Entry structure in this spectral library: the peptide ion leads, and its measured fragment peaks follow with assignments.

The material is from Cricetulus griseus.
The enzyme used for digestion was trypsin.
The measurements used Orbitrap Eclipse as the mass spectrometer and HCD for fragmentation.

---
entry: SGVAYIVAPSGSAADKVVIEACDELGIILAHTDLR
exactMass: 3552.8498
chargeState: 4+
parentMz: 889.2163
mzs: [244.129, 249.160, 277.155, 288.203, 315.166, 326.170, 348.191, 362.170, 376.223, 413.236, 433.206, 447.264, 450.233, 460.219, 478.229, 504.278, 554.828, 563.318, 573.302, 577.790, 591.313, 641.336, 690.382, 712.371, 722.357, 758.368, 761.421, 786.861, 825.457, 829.404, 831.391, 871.912, 872.416, 887.412, 912.476, 928.465, 931.821, 938.540, 940.516, 941.494, 942.490, 955.500, 955.832, 956.946, 957.463, 983.511, 988.552, 988.857, 991.533, 1006.985, 1026.222, 1026.554, 1051.634, 1057.520, 1071.534, 1104.595, 1108.648, 1154.568, 1170.601, 1221.723, 1254.124, 1339.189, 1382.691, 1397.228]
intensities: [64.1, 14.4, 12.4, 86.8, 51.3, 26.8, 15.4, 12.4, 9.7, 9.8, 15.0, 15.0, 30.2, 17.2, 56.3, 12.3, 14.3, 15.5, 10.5, 29.9, 29.9, 39.4, 12.3, 53.8, 10.7, 14.0, 10.2, 18.2, 53.8, 55.7, 9.8, 15.0, 21.5, 16.7, 11.3, 12.1, 80.8, 57.6, 10.2, 11.8, 19.9, 39.6, 81.1, 13.9, 12.1, 13.0, 22.6, 51.4, 13.0, 9.9, 12.4, 28.6, 12.7, 13.9, 23.1, 10.5, 60.1, 100.0, 13.2, 13.1, 16.3, 9.8, 15.3, 32.8]
ion: ["b3", "int. YI-CO", "int. YI", "y2", "b4", null, "int. AYI", null, "int. YIV", "y7++", null, null, "a5", "b5-H2O", "b5", "y4", "y10++", "a6", "b6-H2O", null, "b6", "y5", "b7", "y6", null, null, "b8", null, "y7", null, null, null, null, null, null, null, "y27+++", "y8", null, "y17++", null, "y28+++", "y28+++ M+1", null, null, null, null, null, null, null, "y30+++", "y30+++ M+1", "y9", null, null, "y20++", "y10", null, null, "y11", null, null, null, "y27++"]
Confidence: confident

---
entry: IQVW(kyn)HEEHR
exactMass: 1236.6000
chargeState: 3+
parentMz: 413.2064
mzs: [129.065, 129.102, 130.086, 131.118, 136.075, 143.118, 147.112, 159.076, 174.054, 175.119, 183.113, 183.150, 197.127, 200.140, 201.123, 210.025, 210.124, 225.123, 226.154, 228.173, 240.137, 242.150, 244.165, 249.160, 254.160, 272.172, 301.187, 308.660, 312.178, 317.189, 354.164, 356.211, 381.670, 405.763, 431.681, 440.691, 441.222, 449.202, 454.715, 477.926, 489.726, 498.736, 511.256, 545.250, 548.296, 553.758, 554.254, 561.289, 561.794, 562.767, 563.268, 569.800, 570.272, 571.262, 577.317, 584.192, 600.384, 618.327, 639.414, 699.450, 707.320, 726.299, 897.400, 898.389]
intensities: [7.7, 100.0, 8.3, 23.9, 31.2, 9.2, 21.5, 11.4, 8.0, 52.8, 14.6, 9.2, 7.5, 14.0, 7.2, 14.4, 8.8, 11.8, 7.5, 6.7, 7.3, 16.8, 10.2, 9.0, 7.6, 8.4, 15.0, 7.0, 31.6, 7.5, 30.7, 8.5, 7.4, 14.5, 19.2, 14.9, 17.0, 14.3, 7.2, 7.7, 8.8, 28.0, 7.7, 15.1, 11.4, 33.8, 67.0, 8.9, 11.1, 12.5, 14.3, 65.3, 43.4, 7.9, 6.9, 8.0, 69.5, 10.0, 6.8, 41.7, 50.3, 10.6, 17.1, 7.9]
ion: [null, null, null, null, null, null, null, null, null, "y1", null, null, null, null, null, null, null, "b2-NH3", null, null, null, "b2", null, null, null, null, null, null, "y2", null, "y5++", null, null, null, null, "y6-NH3++", "y3", "y6++", "b7-H2O++", null, "y7-H2O++", "y7++", null, null, null, "y8-H2O++", "y8-NH3++", null, null, "y8++", "y8++ M+1", null, "y4", null, null, null, null, null, null, null, "y5", null, "y6", null]
Confidence: probable

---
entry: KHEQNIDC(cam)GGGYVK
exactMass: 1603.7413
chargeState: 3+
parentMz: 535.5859
mzs: [167.055, 173.092, 173.658, 175.120, 195.889, 246.180, 281.051, 293.123, 299.061, 302.130, 310.642, 319.156, 344.974, 352.698, 353.187, 361.700, 369.663, 409.249, 415.036, 424.702, 433.211, 450.218, 465.203, 472.249, 503.107, 509.211, 515.214, 523.286, 526.263, 526.764, 527.244, 530.248, 573.256, 580.307, 603.259, 620.279, 622.290, 623.302, 637.308, 637.787, 638.303, 660.325, 661.323, 695.292, 737.320, 740.337, 834.390, 855.361, 865.419, 898.390]
intensities: [11.7, 18.2, 7.7, 15.5, 8.8, 13.9, 41.9, 11.1, 100.0, 14.7, 13.9, 16.6, 12.1, 11.1, 26.6, 63.3, 9.4, 9.2, 42.9, 12.5, 27.0, 13.5, 9.1, 64.1, 18.3, 32.6, 10.3, 19.7, 10.6, 29.8, 18.6, 12.8, 19.7, 52.5, 13.3, 26.7, 14.8, 12.6, 30.4, 14.3, 21.1, 10.7, 38.4, 57.7, 12.0, 71.8, 12.4, 86.9, 10.6, 18.0]
ion: [null, null, null, null, null, "y2", null, null, null, null, "b5-NH3++", "b5++", null, null, null, null, null, null, null, "b7-NH3++", "b7++", null, null, null, null, "int. HEQN", null, "y5", null, null, null, null, null, "y6", null, "b5-NH3", null, null, "b5", null, null, null, null, null, null, "y7", null, "y8", "b7", null]
Confidence: confident